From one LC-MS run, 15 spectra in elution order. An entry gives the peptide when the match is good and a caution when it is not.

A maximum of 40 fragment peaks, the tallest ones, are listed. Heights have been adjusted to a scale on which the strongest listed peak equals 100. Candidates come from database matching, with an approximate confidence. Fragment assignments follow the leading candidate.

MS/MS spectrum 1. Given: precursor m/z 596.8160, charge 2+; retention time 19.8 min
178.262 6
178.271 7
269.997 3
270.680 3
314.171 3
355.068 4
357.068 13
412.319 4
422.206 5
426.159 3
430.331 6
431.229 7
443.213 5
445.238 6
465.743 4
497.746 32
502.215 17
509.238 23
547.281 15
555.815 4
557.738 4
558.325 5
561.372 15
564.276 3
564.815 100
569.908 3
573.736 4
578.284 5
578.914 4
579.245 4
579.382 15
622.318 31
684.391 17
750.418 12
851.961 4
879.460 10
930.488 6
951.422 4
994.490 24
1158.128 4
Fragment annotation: 422.21 y4 | 509.24 y5 | 622.32 y6 | 750.42 y7 | 879.46 y8 | 994.49 y9 | 497.75 y9(2+) | 547.28 y10(2+) | 314.17 b3 | 443.21 b4 | 684.39 b6 | 445.24 y5-CH4SO | 558.33 y6-CH4SO | 431.23 y8-H2O(2+) | 930.49 y9-CH4SO | 564.82 parent-CH4SO(2+)
Best hit: VVDEKISAM(ox)GK (prob. 0.99)

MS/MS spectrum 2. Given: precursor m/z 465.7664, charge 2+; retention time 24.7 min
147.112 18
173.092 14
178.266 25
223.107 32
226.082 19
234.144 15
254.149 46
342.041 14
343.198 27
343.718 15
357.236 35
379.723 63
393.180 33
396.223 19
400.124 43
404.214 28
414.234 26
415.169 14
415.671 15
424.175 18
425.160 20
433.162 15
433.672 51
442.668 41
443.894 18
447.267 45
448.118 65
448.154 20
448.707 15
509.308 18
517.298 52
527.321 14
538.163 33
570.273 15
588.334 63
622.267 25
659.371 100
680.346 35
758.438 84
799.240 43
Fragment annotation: 147.11 y1 | 404.21 y3 | 517.30 y4 | 588.33 y5 | 659.37 y6 | 758.44 y7 | 379.72 y7(2+) | 173.09 b2 | 343.20 b4 | 414.23 b5 | 527.32 b6 | 254.15 b3-H2O | 396.22 b5-H2O | 509.31 b6-H2O
Best hit: ATVAALQEK (prob. 0.99)

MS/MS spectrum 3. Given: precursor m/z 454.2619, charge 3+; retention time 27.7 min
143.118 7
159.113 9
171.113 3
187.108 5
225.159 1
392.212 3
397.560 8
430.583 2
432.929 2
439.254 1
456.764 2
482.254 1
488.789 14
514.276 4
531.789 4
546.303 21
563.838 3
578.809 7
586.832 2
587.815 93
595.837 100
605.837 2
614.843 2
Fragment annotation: 439.25 y7(2+) | 488.79 y8(2+) | 546.30 y9(2+) | 595.84 y10(2+) | 397.56 y10(3+) | 430.58 y11(3+) | 171.11 b2 | 563.84 y10-CH4SO(2+) | 586.83 y10-H2O(2+) | 143.12 a2 | 432.93 parent-CH4SO(3+)
Best hit: AVVDVRIGM(ox)TRK (prob. 0.90)

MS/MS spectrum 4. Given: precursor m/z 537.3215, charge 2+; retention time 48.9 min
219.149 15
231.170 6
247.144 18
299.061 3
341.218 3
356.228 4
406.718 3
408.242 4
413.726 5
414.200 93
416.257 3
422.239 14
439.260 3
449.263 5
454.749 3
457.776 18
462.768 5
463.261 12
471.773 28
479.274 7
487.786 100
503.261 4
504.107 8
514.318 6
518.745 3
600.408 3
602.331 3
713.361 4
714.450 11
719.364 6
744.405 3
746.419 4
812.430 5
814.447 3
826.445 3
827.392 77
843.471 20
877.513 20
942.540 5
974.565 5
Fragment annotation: 231.17 y2 | 600.41 y5 | 714.45 y6 | 877.51 y7 | 439.26 y7(2+) | 974.57 y8 | 487.79 y8(2+) | 602.33 b5 | 843.47 b7 | 422.24 b7(2+) | 942.54 b8 | 471.77 b8(2+) | 341.22 y3-H2O | 479.27 y8-NH3(2+) | 826.45 b7-NH3 | 413.73 b7-NH3(2+) | 462.77 b8-H2O(2+) | 463.26 b8-NH3(2+) | 356.23 NKL internal | 503.26 PYNK internal | 744.41 PYNKLQ internal
Best hit: VPYNKLQVI (prob. 0.99)

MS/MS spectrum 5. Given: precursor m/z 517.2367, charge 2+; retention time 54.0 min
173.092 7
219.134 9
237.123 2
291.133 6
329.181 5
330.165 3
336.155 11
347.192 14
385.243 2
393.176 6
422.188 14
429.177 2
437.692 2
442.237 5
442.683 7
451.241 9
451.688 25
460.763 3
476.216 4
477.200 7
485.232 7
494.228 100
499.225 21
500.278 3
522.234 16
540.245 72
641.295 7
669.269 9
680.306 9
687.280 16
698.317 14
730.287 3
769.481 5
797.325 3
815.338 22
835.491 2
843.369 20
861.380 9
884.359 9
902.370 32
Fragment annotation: 219.13 y2 | 347.19 y3 | 494.23 y4 | 641.30 y5 | 698.32 y6 | 861.38 y7 | 173.09 b2 | 336.16 b3 | 393.18 b4 | 540.25 b5 | 687.28 b6 | 815.34 b7 | 902.37 b8 | 329.18 y3-H2O | 330.17 y3-NH3 | 476.22 y4-H2O | 477.20 y4-NH3 | 680.31 y6-H2O | 843.37 y7-H2O | 522.23 b5-H2O | 669.27 b6-H2O | 797.33 b7-H2O | 884.36 b8-H2O
Best hit: TAYGFM(ox)QSI (prob. 0.99)

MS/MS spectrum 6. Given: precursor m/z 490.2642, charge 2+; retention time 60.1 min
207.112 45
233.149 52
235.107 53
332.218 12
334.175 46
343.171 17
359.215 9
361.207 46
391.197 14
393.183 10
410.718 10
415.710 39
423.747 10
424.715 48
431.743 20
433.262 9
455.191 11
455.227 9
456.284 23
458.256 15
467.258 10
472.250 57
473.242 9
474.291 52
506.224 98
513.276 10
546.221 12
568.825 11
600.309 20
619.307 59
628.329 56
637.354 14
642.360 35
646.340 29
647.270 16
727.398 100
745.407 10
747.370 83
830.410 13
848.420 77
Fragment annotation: 233.15 y2 | 637.35 y6 | 343.17 b3 | 513.28 b5 | 600.31 b6 | 747.37 b7 | 848.42 b8 | 424.72 b8(2+) | 423.75 y8-H2O(2+) | 830.41 b8-H2O | 415.71 b8-H2O(2+)
Best hit: DARIGSFTI (prob. 0.99)
Probable second peptide in the scan: AYVGDLQTL/2 at m/z 490.26, with 235.11 b2 | 334.18 b3 | 361.21 y3 | 391.20 b4 | 474.29 y4 | 506.22 b5 | 619.31 b6 | 646.34 y6 | 745.41 y7

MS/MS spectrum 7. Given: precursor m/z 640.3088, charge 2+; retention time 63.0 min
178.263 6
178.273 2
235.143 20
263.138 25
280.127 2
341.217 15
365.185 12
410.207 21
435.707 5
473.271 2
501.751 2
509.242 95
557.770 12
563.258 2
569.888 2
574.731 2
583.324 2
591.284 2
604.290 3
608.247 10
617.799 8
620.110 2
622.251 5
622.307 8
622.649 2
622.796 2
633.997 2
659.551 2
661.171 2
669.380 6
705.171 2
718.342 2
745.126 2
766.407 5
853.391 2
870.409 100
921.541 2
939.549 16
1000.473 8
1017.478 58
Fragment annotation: 280.13 y2 | 870.41 y7 | 435.71 y7(2+) | 1017.48 y8 | 509.24 y8(2+) | 263.14 b2 | 410.21 b3 | 557.77 b9(2+) | 235.14 a2 | 591.28 PDQHI internal
Best hit: VYFPDQHINF (prob. 0.90)

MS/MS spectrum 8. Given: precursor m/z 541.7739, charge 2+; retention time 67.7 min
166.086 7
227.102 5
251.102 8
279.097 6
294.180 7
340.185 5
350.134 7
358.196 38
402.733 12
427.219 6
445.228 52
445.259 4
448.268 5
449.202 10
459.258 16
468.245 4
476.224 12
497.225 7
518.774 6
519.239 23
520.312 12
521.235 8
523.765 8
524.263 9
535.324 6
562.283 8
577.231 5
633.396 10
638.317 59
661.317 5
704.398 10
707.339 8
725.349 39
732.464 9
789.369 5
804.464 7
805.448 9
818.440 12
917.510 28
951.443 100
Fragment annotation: 358.20 y3 | 445.23 y4 | 638.32 b5 | 725.35 b6 | 951.44 b8 | 340.19 y3-H2O | 427.22 y4-H2O | 707.34 b6-H2O | 227.10 PE internal
Best hit: TPYYLSPEI (prob. 0.90)

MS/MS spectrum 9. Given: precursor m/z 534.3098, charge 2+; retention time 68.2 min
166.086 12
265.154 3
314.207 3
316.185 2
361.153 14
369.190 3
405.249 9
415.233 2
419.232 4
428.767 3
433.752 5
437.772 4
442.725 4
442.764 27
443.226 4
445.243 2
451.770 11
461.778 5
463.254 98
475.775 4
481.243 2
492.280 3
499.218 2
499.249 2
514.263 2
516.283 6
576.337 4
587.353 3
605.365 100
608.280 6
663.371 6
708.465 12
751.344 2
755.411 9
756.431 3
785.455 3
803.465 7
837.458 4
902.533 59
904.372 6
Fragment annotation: 166.09 y1 | 265.15 y2 | 463.25 y4 | 576.34 y5 | 663.37 y6 | 405.25 b3 | 492.28 b4 | 605.37 b5 | 803.47 b7 | 902.53 b8 | 451.77 b8(2+) | 445.24 y4-H2O | 587.35 b5-H2O | 785.46 b7-H2O | 442.76 b8-H2O(2+) | 314.21 LSI internal
Best hit: KYLSIPTVF (prob. 0.99)

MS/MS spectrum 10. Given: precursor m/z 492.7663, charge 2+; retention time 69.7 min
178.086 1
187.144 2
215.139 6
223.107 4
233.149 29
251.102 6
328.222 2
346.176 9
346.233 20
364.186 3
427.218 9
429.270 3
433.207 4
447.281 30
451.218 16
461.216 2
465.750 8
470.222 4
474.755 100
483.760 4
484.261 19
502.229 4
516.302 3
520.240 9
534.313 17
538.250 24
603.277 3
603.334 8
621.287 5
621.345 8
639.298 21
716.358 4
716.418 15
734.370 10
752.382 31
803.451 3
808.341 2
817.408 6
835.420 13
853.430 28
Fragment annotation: 233.15 y2 | 346.23 y3 | 447.28 y4 | 534.31 y5 | 621.35 y6 | 251.10 b2 | 364.19 b3 | 451.22 b4 | 538.25 b5 | 639.30 b6 | 752.38 b7 | 853.43 b8 | 215.14 y2-H2O | 328.22 y3-H2O | 429.27 y4-H2O | 516.30 y5-H2O | 603.33 y6-H2O | 716.42 y7-H2O | 803.45 y8-H2O | 346.18 b3-H2O | 433.21 b4-H2O | 520.24 b5-H2O | 621.29 b6-H2O | 734.37 b7-H2O | 835.42 b8-H2O | 223.11 a2 | 483.76 parent-H2O(2+)
Best hit: YSLSSTLTL (prob. 0.99)

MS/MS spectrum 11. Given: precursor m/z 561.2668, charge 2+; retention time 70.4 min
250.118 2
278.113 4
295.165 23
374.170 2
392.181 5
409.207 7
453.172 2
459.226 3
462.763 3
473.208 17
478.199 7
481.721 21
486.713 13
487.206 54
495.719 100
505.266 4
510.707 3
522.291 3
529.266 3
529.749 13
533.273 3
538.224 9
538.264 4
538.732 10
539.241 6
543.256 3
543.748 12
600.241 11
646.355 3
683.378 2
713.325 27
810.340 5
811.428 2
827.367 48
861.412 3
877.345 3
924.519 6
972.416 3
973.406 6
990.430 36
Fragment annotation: 295.17 y2 | 409.21 y3 | 522.29 y4 | 453.17 b4 | 600.24 b5 | 713.33 b6 | 827.37 b7 | 990.43 b8 | 495.72 b8(2+) | 392.18 y3-NH3 | 505.27 y4-NH3 | 459.23 y7-H2O(2+) | 810.34 b7-NH3 | 972.42 b8-H2O | 973.41 b8-NH3 | 486.71 b8-H2O(2+) | 487.21 b8-NH3(2+) | 250.12 NY-CO internal | 278.11 NY internal | 538.26 FLNY internal
Best hit: DAHEFLNYL (prob. 0.99)

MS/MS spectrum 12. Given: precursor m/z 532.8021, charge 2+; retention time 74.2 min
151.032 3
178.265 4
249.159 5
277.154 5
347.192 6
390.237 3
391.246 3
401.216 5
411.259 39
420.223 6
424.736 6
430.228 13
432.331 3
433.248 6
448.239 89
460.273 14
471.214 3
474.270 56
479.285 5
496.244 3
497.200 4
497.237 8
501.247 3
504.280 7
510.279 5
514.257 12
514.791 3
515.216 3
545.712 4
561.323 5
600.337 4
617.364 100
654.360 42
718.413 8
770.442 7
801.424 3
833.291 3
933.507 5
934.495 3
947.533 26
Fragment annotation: 347.19 y4 | 448.24 y5 | 561.32 y6 | 277.15 b2 | 390.24 b3 | 504.28 b4 | 617.36 b5 | 718.41 b6 | 430.23 y5-H2O | 770.44 y8-H2O | 933.51 y9-H2O | 600.34 b5-NH3 | 249.16 a2
Best hit: LYINITVAAS (prob. 0.45); or IYLNITNTL (prob. 0.45)
The fragments do not clearly separate these candidates.

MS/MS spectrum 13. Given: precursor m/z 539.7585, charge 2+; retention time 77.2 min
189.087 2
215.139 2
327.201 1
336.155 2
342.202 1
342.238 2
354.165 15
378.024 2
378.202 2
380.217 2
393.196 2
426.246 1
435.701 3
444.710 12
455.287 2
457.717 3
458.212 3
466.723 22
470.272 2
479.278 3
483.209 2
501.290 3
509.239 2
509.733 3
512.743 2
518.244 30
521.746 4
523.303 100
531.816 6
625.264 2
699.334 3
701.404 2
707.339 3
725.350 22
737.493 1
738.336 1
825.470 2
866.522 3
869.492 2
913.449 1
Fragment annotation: 354.17 y3 | 725.35 b6 | 336.16 y3-H2O | 707.34 b6-H2O
Best hit: EYVFSVSTF (prob. 0.60)

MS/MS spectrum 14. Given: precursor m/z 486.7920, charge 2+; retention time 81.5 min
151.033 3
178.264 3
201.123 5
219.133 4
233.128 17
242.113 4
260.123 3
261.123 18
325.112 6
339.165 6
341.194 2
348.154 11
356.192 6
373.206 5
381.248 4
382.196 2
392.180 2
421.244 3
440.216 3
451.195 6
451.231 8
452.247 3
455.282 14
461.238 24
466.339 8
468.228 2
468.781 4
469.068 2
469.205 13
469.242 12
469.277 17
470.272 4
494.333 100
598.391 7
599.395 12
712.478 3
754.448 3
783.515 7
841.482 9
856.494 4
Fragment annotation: 219.13 y2 | 382.20 y3 | 381.25 b4 | 494.33 b5 | 754.45 b7 | 841.48 b8 | 201.12 y2-H2O | 461.24 y4-H2O | 466.34 a5 | 233.13 PY-CO internal | 261.12 PY internal | 348.15 PYS internal
Best hit: LPIGIPYSI (prob. 0.99)

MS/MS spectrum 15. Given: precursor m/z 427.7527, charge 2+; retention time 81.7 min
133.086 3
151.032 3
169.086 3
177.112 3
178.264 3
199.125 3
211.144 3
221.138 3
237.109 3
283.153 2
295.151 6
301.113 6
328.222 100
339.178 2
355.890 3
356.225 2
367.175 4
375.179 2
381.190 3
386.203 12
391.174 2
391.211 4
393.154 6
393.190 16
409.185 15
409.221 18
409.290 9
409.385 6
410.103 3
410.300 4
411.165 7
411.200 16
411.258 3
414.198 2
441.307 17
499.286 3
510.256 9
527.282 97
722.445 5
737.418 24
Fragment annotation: 328.22 y3 | 441.31 y4 | 301.11 b3 | 414.20 b4 | 527.28 b5 | 737.42 b7 | 722.45 y7-NH3 | 510.26 b5-NH3 | 386.20 a4 | 499.29 a5 | 211.14 LP internal
Best hit: DANLLPLV (prob. 0.90)

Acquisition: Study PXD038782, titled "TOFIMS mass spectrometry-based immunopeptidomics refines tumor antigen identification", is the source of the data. The sample was taken from Homo sapiens. Recorded for this sample: extract: HLA ligand immunoaffinity purification; method: Orbitrap Fusion Lumos DDA. Data were acquired on peptides that had not been treated with a protease. Peptide fragmentation: CID.